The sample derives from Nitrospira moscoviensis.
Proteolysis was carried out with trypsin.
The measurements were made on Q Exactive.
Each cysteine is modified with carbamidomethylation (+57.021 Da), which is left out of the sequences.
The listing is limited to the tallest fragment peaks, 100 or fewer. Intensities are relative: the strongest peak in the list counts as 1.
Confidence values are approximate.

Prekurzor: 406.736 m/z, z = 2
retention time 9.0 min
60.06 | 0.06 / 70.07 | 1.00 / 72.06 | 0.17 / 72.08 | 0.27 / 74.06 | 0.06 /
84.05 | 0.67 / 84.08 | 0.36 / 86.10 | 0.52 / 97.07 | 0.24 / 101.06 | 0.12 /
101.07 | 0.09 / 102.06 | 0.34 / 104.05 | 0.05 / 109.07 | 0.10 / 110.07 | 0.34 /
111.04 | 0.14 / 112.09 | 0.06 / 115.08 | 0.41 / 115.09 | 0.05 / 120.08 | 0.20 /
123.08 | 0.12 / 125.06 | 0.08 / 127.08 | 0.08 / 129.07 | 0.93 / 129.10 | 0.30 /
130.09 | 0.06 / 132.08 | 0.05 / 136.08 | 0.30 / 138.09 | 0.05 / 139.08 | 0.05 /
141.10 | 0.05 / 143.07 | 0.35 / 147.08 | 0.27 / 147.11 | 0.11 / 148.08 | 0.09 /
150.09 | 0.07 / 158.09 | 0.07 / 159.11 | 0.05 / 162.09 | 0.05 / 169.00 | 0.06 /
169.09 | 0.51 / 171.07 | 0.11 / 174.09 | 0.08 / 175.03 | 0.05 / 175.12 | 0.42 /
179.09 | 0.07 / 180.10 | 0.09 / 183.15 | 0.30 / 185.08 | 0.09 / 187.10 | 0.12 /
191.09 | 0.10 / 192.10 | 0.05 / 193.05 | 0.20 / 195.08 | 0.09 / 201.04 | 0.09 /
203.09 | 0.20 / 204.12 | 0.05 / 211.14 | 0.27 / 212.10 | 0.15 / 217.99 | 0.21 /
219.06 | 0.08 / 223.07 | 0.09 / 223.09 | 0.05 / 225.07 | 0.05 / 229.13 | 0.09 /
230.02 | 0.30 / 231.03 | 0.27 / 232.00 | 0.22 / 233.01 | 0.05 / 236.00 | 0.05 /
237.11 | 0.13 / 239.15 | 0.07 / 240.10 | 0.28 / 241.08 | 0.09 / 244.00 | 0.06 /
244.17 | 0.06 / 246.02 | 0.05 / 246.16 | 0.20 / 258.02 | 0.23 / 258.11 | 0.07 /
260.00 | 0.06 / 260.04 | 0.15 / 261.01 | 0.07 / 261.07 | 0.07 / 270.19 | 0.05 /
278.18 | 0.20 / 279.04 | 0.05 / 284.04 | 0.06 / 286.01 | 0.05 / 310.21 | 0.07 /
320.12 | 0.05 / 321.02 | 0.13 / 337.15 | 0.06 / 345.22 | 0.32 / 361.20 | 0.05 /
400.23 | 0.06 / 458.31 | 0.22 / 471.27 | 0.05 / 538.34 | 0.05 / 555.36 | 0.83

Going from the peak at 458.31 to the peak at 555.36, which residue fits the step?
The difference is 97.05, which corresponds to proline (P), residue mass 97.05.

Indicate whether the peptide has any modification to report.
The answer is no.

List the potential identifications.
1. EQPLVAR (prob. 0.98)

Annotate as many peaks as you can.
175.12 y(1)+ | 246.16 y(2)+ | 345.22 y(3)+ | 458.31 y(4)+ | 555.36 y(5)+ | 278.18 y(5)++ | 258.11 b(2)+ | 158.09 y(1)-NH3+ | 229.13 y(2)-NH3+ | 538.34 y(5)-NH3+ | 240.10 b(2)-H2O+ | 241.08 b(2)-NH3+ | 337.15 b(3)-H2O+ | 102.06 a(1)+ | 310.21 int PLV | 70.07 immonium P | 72.08 immonium V | 84.05 immonium E-H2O | 86.10 immonium L/I | 101.07 immonium Q | 112.09 immonium R-NH3

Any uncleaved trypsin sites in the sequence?
No, none.

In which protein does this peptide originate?
Teneurin NHL domain-containing protein (NITMOv2_3618, A0A0K2GGC8), residues 198 to 204.

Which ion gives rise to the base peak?
The signal at m/z 70.07 corresponds to immonium P, namely the immonium ion of proline.

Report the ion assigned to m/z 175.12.
m/z 175.12, ion y(1)+, the last residue (R), charge 1+.